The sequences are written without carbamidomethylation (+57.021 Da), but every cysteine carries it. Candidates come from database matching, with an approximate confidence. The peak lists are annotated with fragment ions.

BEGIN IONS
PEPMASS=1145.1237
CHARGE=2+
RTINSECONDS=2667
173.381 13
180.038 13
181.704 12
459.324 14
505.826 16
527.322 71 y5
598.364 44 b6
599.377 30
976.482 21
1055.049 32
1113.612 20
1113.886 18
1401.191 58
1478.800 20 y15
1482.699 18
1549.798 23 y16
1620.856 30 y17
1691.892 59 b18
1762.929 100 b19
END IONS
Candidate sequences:
#1 AVSLLNAAAGNGIAHTMVAPALNL - 0.90
PTMs: none; Molecular formula: C100H169N29O30S; Calculated mass: 2288.2311 Da; Cleavages seen: 6 of 23; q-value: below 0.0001; Source protein: Uncharacterized protein (FEAC_24950, A0A0D8FU75); Protein positions: 127-150; Taxon: Ferrimicrobium acidiphilum; Measured neutral mass: 2288.233 Da; Residues the ladder does not order: A1-N6, G10-V18, P20-L24

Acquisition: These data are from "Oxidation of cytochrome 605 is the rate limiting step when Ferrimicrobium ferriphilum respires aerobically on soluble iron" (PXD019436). Origin (species): Ferrimicrobium acidiphilum DSM 19497. Recorded for this sample: strain: DSM 19497; material: cells. The digestion used trypsin. Fragmentation: HCD; instrument: Orbitrap Fusion.